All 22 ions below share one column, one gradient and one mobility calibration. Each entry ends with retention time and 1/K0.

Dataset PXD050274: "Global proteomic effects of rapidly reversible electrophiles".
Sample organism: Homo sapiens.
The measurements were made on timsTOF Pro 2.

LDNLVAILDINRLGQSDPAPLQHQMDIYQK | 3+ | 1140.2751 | 44.1 min | 1.227
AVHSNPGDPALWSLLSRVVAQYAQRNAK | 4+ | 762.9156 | 47.2 min | 1.024
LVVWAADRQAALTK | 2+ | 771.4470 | 29.4 min | 1.093
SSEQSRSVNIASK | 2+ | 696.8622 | 15.2 min | 0.995
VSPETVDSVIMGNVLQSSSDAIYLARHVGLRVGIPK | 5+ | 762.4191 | 53.0 min | 0.995
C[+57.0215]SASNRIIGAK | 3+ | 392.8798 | 16.4 min | 0.720
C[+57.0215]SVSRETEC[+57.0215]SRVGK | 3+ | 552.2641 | 13.3 min | 0.799
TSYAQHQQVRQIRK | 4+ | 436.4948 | 13.1 min | 0.763
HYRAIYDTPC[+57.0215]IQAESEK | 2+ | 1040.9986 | 24.3 min | 1.155
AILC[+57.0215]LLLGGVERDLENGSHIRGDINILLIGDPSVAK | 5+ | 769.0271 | 53.3 min | 0.968
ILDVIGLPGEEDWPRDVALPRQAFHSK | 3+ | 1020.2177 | 40.4 min | 0.994
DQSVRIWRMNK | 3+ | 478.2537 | 24.1 min | 0.769
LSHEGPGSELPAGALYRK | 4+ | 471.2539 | 24.8 min | 0.805
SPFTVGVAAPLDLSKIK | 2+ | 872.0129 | 39.4 min | 1.188
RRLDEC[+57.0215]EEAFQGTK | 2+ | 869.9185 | 19.4 min | 1.039
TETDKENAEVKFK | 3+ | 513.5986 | 16.8 min | 0.824
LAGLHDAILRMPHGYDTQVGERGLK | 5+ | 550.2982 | 30.4 min | 0.890
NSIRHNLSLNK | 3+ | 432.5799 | 16.8 min | 0.747
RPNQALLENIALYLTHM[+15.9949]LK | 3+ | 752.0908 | 46.5 min | 1.022
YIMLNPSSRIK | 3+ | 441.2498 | 27.2 min | 0.801
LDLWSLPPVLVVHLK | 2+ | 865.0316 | 50.2 min | 1.156
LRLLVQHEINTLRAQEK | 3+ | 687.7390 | 27.9 min | 0.945